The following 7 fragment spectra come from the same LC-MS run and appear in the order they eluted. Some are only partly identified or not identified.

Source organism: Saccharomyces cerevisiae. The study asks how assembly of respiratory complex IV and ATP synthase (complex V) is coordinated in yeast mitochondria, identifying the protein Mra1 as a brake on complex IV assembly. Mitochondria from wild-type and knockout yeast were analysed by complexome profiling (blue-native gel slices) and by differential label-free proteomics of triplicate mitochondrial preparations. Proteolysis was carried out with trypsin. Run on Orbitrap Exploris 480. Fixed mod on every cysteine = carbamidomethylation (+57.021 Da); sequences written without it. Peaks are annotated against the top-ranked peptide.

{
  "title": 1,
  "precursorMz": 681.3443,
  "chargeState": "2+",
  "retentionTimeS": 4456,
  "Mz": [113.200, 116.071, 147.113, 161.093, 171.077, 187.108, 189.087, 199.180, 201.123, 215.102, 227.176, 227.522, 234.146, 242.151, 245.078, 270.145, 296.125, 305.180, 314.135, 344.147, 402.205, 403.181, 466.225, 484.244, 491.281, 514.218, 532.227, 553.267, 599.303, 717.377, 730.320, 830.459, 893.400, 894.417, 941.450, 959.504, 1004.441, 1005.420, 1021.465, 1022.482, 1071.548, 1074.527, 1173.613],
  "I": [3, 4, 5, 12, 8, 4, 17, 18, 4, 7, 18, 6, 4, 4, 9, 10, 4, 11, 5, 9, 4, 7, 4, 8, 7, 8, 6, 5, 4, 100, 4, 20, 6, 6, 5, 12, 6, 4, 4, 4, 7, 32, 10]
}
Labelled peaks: y(1) +K at 147.11, y(2) +S at 234.15, y(3) +A at 305.18, y(5) +SV at 491.28, y(7) +PE at 717.38, y(8) +I at 830.46, y(9) +E at 959.50, y(10) +N[Deamidated] at 1074.53, y(11) +V at 1173.61, b(2) +ST at 189.09, b(4) +VN[Deamidated] at 403.18, b(5) +E at 532.23, b(2)-H2O at 171.08, b(3)-H2O at 270.15, b(5)-H2O at 514.22, a(2) at 161.09, int. SV at 187.11, int. TV at 201.12, int. VN[Deamidated] at 215.10, int. N[Deamidated]E at 245.08, int. PES-H2O at 296.13, int. PES at 314.14, int. VN[Deamidated]E at 344.15
Best match: STVN[Deamidated]EIPESVASK
Confidence: confident, 99%
Other possibilities: none found
Modifications: deamidation on N4
Precursor mass error: +1.4 ppm
Bond coverage: 9 of 12
Source protein: Large ribosomal subunit protein mL44 (MRPL3, P36516)
Residues: 82-94
Precursor neutral mass: 1360.674 Da

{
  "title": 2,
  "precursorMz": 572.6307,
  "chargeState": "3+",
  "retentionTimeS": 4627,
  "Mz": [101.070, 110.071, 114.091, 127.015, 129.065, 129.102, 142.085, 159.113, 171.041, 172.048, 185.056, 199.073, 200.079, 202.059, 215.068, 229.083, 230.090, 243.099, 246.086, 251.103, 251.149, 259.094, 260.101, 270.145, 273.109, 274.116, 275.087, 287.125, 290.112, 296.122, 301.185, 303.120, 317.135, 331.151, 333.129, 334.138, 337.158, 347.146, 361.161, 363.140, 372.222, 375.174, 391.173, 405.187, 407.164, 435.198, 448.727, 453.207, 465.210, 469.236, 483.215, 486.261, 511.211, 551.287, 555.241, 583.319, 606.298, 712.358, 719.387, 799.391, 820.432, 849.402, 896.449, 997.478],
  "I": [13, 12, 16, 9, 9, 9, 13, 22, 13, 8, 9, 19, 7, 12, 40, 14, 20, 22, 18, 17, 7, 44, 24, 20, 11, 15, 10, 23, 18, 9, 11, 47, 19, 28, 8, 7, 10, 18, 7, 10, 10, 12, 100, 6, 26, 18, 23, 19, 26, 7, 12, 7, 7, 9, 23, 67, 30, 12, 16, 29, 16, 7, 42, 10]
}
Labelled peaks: y(3) +GPK at 301.19, y(4) +A at 372.22, y(5) +N at 486.26, y(6) +P at 583.32, y(7) +E at 712.36, y(8) +S at 799.39, y(9) +P at 896.45, y(9) 2+ at 448.73, y(10) +T at 997.48, b(1) +[Formyl]-L at 142.09, b(2) +Q at 270.15, b(4) +AQ at 469.24, b(5) +H at 606.30, b(6) +L at 719.39, b(7) +T at 820.43, y(1)-H2O at 129.10, a(1) at 114.09, int. AQH at 337.16, immonium Q at 101.07, immonium H at 110.07
Best match: [Formyl]-LQAQHLTPSEPNAGPK
Confidence: fairly confident, 85%
Other possibilities: none found
Modifications: formylation on the N-terminus
Precursor mass error: +3.7 ppm
Bond coverage: 12 of 15
Source protein: Succinate/fumarate mitochondrial transporter (SFC1, P33303)
Residues: 139-154
Precursor neutral mass: 1714.870 Da

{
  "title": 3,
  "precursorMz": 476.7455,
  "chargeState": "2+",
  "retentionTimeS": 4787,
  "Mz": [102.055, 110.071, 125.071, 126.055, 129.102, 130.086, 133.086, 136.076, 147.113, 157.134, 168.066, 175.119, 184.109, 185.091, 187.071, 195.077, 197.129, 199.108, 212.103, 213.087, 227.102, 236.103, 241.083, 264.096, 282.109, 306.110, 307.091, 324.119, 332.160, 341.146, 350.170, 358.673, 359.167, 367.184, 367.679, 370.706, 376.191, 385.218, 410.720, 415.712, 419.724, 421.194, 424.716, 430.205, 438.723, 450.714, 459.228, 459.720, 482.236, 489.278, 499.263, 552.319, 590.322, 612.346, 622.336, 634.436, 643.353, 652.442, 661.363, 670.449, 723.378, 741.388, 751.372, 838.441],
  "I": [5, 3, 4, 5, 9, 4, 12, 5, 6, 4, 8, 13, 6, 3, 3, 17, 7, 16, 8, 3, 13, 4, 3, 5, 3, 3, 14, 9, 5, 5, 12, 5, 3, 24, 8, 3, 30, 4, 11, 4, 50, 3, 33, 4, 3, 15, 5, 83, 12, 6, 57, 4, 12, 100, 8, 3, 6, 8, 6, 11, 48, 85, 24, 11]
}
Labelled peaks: y(1) +R at 175.12, y(4) +D[Dehydrated]NL at 499.26, y(5) +I at 612.35, y(6) +E at 741.39, y(7) +P at 838.44, y(7) 2+ at 419.72, b(2) +NP at 212.10, b(3) +E at 341.15, y(3)-NH3 at 385.22, y(4)-NH3 at 482.24, y(6)-H2O at 723.38, y(7)-H2O 2+ at 410.72, b(2)-NH3 at 195.08, b(3)-NH3 at 324.12, a(2) at 184.11, int. PE-CO at 199.11, int. PE at 227.10, immonium E at 102.06
Best match: NPEID[Dehydrated]NLR
Confidence: fairly confident, 90%
Other possibilities: none found
Modifications: dehydration on D5
Precursor mass error: -1.0 ppm
Bond coverage: 5 of 7
Source protein: Probable 2-methylcitrate dehydratase (PDH1, Q12428)
Residues: 404-411
Precursor neutral mass: 951.476 Da

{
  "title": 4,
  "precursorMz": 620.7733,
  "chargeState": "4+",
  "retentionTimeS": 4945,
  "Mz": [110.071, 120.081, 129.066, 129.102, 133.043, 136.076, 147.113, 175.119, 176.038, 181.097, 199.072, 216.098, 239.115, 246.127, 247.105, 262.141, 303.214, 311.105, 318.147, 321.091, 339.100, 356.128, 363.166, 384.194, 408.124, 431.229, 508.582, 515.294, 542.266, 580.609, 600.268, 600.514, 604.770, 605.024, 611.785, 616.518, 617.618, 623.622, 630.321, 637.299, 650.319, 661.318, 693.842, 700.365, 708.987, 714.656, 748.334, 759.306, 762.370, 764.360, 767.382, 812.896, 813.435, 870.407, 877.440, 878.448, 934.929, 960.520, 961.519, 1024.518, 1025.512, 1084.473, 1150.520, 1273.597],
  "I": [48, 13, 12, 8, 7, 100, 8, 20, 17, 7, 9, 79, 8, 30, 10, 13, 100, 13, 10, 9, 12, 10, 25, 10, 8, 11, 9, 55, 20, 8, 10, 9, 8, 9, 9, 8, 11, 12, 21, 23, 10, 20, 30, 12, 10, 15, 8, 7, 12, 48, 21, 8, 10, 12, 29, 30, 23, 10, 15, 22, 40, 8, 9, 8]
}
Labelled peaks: y(1) +R at 175.12, y(2) +K at 303.21, y(4) +PD at 515.29, y(5) +D at 630.32, y(6) +H at 767.38, y(6) 2+ at 384.19, y(10) at 1273.60, y(10) 2+ at 637.30, y(11) 2+ +L at 693.84, y(12) 2+ +H at 762.37, y(12) 3+ at 508.58, y(13) 2+ +T at 812.90, y(13) 3+ at 542.27, y(14) 2+ +D at 870.41, y(14) 3+ at 580.61, y(15) 2+ +E at 934.93, y(15) 3+ at 623.62, y(16) 3+ +I at 661.32, y(17) 3+ +C at 714.66, b(1) +[Formyl]-M[Oxidation] at 176.04, b(2) +Y at 339.10, b(2)-H2O at 321.09, a(2) at 311.11, precursor-CH4SO 4+ at 604.77, precursor-NH3 4+ at 616.52, int. TH at 239.12, immonium H at 110.07, immonium C(cam) at 133.04, immonium Y at 136.08, precursor-CH4SO 4+ isotope at 605.02
Best match: [Formyl]-M[Oxidation]YCIEDTHLTQNYHDPDKR
Confidence: fairly confident, 85%
Other possibilities: none found
Modifications: formylation on the N-terminus and oxidation on M1
Precursor mass error: +4.4 ppm
Bond coverage: 14 of 18
Source protein: Probable 2-methylcitrate dehydratase (PDH1, Q12428)
Residues: 414-432
Precursor neutral mass: 2479.064 Da

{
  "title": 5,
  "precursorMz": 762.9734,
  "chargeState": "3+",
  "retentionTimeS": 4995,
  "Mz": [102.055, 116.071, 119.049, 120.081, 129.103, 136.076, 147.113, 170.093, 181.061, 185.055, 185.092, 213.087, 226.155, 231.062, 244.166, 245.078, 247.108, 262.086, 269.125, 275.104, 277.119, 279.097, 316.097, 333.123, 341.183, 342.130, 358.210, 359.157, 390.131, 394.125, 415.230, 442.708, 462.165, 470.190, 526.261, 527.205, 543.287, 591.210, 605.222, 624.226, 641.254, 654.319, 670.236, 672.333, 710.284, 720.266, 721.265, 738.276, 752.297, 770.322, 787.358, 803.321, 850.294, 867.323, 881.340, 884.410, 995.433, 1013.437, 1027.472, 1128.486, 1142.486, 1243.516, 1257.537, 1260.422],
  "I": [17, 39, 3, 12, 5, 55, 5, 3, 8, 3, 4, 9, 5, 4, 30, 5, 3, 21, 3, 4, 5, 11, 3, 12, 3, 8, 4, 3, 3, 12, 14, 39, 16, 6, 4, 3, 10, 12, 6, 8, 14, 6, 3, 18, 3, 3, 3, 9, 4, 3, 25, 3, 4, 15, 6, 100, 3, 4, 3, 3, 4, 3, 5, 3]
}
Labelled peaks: y(1) +K at 147.11, y(2) +P at 244.17, y(3) +N at 358.21, y(4) +G at 415.23, y(5) +Q at 543.29, y(6) +E at 672.33, y(7) +D at 787.36, y(8) +P at 884.41, y(8) 2+ at 442.71, y(9) +E[Methyl] at 1027.47, y(10) +D at 1142.49, y(11) +D at 1257.54, b(2) +NM[Oxidation] at 262.09, b(3) +A at 333.12, b(4) +E at 462.17, b(5) +E at 591.21, b(6) +F at 738.28, b(7) +E at 867.32, b(10) +YDD at 1260.42, y(1)-H2O at 129.10, y(2)-H2O at 226.16, y(3)-NH3 at 341.18, y(5)-NH3 at 526.26, y(6)-H2O at 654.32, y(7)-NH3 at 770.32, b(3)-CH4SO at 269.13, b(3)-NH3 at 316.10, b(6)-H2O at 720.27, b(7)-CH4SO at 803.32, b(7)-NH3 at 850.29, a(6) at 710.28, int. PD-CO at 185.09, int. PD at 213.09, int. DD at 231.06, int. DE at 245.08, int. EF at 277.12, int. YD at 279.10, int. PDE at 342.13, int. YDD at 394.13, int. PDEQ at 470.19, int. PDEQGN at 641.25, immonium E at 102.06, immonium F at 120.08, immonium Y at 136.08
Best match: NM[Oxidation]AEEFEYDDE[Methyl]PDEQGNPK
Confidence: tentative, 60%
Other possibilities: NM[Oxidation]AEEFEYDD[Methyl]EPDEQGNPK (doubtful, 15%); NM[Oxidation]AEEFEYD[Methyl]DEPDEQGNPK (doubtful, 10%)
The peaks do not settle the modification site.
Source protein: Cytochrome c1, heme protein, mitochondrial (CYT1, P07143)
Residues: 127-145
Precursor neutral mass: 2285.898 Da

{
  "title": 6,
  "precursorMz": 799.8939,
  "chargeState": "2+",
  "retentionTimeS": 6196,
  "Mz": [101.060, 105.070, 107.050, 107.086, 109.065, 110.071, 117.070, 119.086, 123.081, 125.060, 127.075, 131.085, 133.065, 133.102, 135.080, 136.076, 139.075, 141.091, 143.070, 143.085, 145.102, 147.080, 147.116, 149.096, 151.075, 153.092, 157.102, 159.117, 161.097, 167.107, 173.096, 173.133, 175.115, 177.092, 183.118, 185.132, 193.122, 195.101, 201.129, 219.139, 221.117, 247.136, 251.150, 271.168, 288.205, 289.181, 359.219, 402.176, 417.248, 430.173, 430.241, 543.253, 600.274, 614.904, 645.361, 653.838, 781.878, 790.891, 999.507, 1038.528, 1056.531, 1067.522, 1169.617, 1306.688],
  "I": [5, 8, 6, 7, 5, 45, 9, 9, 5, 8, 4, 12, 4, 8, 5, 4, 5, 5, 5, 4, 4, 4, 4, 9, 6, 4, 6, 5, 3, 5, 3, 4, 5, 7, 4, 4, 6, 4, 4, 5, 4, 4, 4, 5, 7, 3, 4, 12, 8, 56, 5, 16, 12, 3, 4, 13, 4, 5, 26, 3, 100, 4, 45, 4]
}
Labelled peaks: y(1) +R at 175.12, y(2) +I at 288.21, y(3) +E at 417.25, y(5) +ID at 645.36, y(8) +PQE at 999.51, y(9) +G at 1056.53, y(10) +L at 1169.62, y(11) +H at 1306.69, y(11) 2+ at 653.84, b(3) +[Formyl]-TYH at 430.17, b(4) +L at 543.25, b(5) +G at 600.27, b(9) at 1067.52, y(9)-H2O at 1038.53, a(3) at 402.18, precursor-H2O 2+ at 790.89, int. HL at 251.15, immonium H at 110.07, immonium Y at 136.08
Best match: [Formyl]-TYHLGPQEIDEIR
Confidence: leaning, 80%
Other possibilities: T[Formyl]YHLGPQEIDEIR (doubtful, 10%)
The peaks do not settle the modification site.
Source protein: Large ribosomal subunit protein mL58 (MRPL20, P22354)
Residues: 111-123
Precursor neutral mass: 1597.773 Da

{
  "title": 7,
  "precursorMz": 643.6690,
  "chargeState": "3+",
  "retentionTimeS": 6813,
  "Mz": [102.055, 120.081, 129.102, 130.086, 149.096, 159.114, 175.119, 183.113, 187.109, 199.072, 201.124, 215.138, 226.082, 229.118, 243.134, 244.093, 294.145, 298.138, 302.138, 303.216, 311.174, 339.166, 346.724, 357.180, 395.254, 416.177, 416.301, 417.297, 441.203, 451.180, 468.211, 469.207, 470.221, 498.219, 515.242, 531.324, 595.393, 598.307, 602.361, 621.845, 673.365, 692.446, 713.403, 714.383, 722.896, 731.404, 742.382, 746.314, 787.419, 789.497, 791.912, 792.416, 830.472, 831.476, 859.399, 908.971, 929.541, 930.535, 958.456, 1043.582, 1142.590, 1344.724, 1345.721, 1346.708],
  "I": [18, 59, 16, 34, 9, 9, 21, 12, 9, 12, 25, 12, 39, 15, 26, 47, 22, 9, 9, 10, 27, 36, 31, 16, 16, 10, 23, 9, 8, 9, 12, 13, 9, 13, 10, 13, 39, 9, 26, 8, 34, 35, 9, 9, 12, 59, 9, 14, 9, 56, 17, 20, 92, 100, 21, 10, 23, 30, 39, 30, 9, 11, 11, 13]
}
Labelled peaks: y(1) +R at 175.12, y(2) +K at 303.22, y(3) +L at 416.30, y(4) +D at 531.32, y(5) +A at 602.36, y(6) +E at 731.40, y(7) +V at 830.47, y(8) +V at 929.54, y(9) +N at 1043.58, b(2) +EN at 244.09, b(3) +L at 357.18, y(6)-NH3 at 714.38, b(2)-H2O at 226.08, b(3)-H2O at 339.17, a(1) at 102.06
Best match: ENLE[Methyl]VSGE[Methyl]NVVEADLKR
Confidence: doubtful, 35%
Other possibilities: none found
Precursor neutral mass: 1927.985 Da